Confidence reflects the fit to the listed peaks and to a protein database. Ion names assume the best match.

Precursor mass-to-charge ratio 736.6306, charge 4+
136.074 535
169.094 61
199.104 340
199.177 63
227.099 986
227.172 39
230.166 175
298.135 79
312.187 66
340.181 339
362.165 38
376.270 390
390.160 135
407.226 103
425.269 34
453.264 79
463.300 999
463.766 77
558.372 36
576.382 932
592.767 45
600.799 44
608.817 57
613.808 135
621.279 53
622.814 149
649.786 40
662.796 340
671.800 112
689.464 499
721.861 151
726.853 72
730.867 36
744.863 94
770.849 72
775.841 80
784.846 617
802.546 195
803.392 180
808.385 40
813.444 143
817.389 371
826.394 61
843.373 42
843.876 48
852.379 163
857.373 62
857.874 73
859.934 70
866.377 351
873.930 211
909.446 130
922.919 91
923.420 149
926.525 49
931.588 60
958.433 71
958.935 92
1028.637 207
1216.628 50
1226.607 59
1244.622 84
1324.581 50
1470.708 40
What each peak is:
Y immonium	136.074
int. AP	169.094
int. TP	199.104
int. II-CO	199.177
int. PE	227.099
int. II	227.172
whole tag	230.166
int. APE	298.135
int. PEI	340.181
y1	376.270
int. PEY	390.160
b5-H3PO4^2	407.226
int. PEII	453.264
y2	463.300
b6-H3PO4^2	463.766
y3-H2O	558.372
y3	576.382
b7^2	592.767
y18^4	600.799
b8^2	621.279
b9-H3PO4^2	622.814
b9-H2O^2	662.796
b9^2	671.800
y4	689.464
b11-H2O^2	775.841
b11^2	784.846
y5	802.546
b5-H3PO4	813.444
b12-H3PO4^2	817.389
b12-H2O^2	857.373
b12-H2O^2 13C	857.874
b12^2	866.377
b13-H3PO4^2	873.930
b14-H3PO4^2	909.446
b13^2	922.919
b13^2 13C	923.420
b6-H3PO4	926.525
y6	931.588
b14^2	958.433
b14^2 13C	958.935
y7	1028.637
b9-H3PO4	1244.622
b9-H2O	1324.581
b11-H3PO4	1470.708
Putative peptide: (tmt)-GRTWT(ph)LC(cam)GTPEYLAPEIILSK(tmt) (moderate) or (tmt)-GRT(ph)WTLC(cam)GTPEYLAPEIILSK(tmt) (very weak)

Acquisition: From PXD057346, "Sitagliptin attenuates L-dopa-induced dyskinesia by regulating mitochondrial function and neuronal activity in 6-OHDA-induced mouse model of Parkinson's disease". The analysed material came from Mus musculus. Sample details: run type: fraction series; material: striatum; mixed conditions: vehicle + L-dopa and sitagliptin + L-dopa; fraction: fraction 05. Cleavage enzyme: trypsin. How were the spectra acquired? On Orbitrap Exploris 240, using HCD.